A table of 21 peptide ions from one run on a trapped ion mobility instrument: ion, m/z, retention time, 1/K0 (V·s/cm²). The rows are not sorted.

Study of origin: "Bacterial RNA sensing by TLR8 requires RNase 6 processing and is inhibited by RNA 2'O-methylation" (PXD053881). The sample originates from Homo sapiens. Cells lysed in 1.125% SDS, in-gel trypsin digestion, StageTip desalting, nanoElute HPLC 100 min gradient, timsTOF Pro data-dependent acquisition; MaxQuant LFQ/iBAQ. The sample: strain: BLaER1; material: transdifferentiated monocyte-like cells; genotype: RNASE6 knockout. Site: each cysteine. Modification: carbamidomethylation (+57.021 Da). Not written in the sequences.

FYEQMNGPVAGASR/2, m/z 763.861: 37.6 min, 1/K0 1.017
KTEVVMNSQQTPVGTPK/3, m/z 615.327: 23.4 min, 1/K0 0.846
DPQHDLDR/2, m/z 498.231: 7.6 min, 1/K0 0.825
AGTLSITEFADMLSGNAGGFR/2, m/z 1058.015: 91.5 min, 1/K0 1.197
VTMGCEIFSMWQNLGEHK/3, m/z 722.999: 87.0 min, 1/K0 0.935
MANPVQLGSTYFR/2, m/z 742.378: 70.0 min, 1/K0 1.005
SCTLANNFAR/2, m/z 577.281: 27.1 min, 1/K0 0.885
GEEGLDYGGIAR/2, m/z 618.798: 38.0 min, 1/K0 0.896
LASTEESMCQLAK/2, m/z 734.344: 34.3 min, 1/K0 0.990
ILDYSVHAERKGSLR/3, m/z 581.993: 83.4 min, 1/K0 0.926
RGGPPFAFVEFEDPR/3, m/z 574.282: 71.8 min, 1/K0 0.812
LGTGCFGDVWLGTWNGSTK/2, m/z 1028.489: 83.6 min, 1/K0 1.154
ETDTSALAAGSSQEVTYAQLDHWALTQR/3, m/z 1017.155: 76.2 min, 1/K0 1.175
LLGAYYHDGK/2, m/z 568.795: 20.9 min, 1/K0 0.910
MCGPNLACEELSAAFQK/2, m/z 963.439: 74.3 min, 1/K0 1.146
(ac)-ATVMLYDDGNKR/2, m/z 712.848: 30.7 min, 1/K0 1.009
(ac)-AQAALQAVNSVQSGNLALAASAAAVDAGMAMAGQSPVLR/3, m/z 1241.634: 95.2 min, 1/K0 1.450
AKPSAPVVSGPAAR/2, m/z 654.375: 12.5 min, 1/K0 0.950
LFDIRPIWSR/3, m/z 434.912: 74.2 min, 1/K0 0.753
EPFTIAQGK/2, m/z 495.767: 28.9 min, 1/K0 0.826
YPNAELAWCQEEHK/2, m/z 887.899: 42.3 min, 1/K0 1.127